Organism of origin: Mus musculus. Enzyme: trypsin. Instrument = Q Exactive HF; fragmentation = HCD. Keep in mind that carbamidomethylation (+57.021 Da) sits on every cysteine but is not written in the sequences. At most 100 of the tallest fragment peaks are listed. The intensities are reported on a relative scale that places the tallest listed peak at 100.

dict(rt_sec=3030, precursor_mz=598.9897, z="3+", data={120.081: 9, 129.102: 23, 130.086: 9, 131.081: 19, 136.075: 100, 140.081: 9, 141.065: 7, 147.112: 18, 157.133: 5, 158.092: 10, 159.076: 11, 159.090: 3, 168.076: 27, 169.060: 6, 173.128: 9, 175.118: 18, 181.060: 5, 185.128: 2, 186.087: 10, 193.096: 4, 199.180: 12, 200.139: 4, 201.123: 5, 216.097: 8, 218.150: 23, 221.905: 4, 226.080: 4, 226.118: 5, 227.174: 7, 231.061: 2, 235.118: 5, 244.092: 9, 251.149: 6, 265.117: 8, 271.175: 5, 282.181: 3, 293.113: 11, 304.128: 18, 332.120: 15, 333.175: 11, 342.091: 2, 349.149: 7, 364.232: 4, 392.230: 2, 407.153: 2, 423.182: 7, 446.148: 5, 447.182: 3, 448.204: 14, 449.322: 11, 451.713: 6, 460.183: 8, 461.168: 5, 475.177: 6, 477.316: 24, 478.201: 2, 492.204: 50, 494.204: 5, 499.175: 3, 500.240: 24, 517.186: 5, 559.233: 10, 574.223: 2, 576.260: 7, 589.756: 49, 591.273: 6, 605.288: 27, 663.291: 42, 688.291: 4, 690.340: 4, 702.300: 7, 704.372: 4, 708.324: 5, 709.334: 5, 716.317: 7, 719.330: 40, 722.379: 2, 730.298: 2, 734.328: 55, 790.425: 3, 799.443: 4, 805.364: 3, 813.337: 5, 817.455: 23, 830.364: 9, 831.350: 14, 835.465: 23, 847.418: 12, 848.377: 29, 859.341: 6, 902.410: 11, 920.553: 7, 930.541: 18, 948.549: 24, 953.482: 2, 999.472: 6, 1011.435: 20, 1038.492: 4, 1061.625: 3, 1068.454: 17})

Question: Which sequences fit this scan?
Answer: LIIHPSSSLLASQDDAK (prob. 99%)

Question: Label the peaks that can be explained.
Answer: y1 = 147.11, y2 = 218.15, y3 = 333.18, y4 = 448.20, y5 = 576.26, y6 = 663.29, y7 = 734.33, y8 = 847.42, b2 = 227.17, b4 = 477.32, b8 = 835.47, b9 = 948.55, b10 = 1061.63, y1-H2O = 129.10, y1-NH3 = 130.09, y2-H2O = 200.14, y2-NH3 = 201.12, y5-NH3 = 559.23, y7-H2O = 716.32, b8-H2O = 817.46, b9-H2O = 930.54, a2 = 199.18, a4 = 449.32, a9 = 920.55, internal IIH = 364.23, internal SQDD = 446.15

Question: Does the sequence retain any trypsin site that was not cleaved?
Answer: There are none.

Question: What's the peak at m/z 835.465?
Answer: That peak, m/z 835.465, is b8: the first 8 residues (LIIHPSSS), charge 1+.

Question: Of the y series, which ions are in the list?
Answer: y1, y2, y3, y4, y5, y6, y7 and y8.

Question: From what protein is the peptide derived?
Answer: E3 ubiquitin-protein ligase RNF216 (Rnf216, P58283), residues 323 to 339.